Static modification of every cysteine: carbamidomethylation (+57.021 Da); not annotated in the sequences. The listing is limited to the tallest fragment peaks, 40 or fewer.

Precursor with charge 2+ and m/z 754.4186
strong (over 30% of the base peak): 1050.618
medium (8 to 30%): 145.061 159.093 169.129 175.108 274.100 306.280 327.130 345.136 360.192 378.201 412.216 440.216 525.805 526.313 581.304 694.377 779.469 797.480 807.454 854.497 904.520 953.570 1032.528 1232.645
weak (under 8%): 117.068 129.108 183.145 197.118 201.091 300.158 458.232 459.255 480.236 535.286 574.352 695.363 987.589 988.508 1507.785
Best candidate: GSEALPVGPTELLPK
ID confidence: 0.99
Could also be: none in contention
Mods: none; Chemical formula: C68H114N16O22; Monoisotopic mass: 1506.8294 Da; Precursor error: -4.4 ppm; Intensity explained: 50%; Bond coverage: 7 of 14; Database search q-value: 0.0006; Organism: Cicer arietinum; Precursor neutral mass: 1506.823 Da
Ions assigned:
117.068  a2
145.061  b2
274.100  b3
327.130  b4-H2O
345.136  b4
440.216  b5-H2O
458.232  b5
525.805  y10 2+
779.469  y7-H2O
797.480  y7
854.497  y8
953.570  y9
1050.618  y10

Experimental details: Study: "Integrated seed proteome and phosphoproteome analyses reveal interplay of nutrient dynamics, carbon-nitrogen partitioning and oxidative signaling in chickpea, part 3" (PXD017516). organism=Cicer arietinum. Protease used: trypsin. Acquisition instrument: TripleTOF 6600.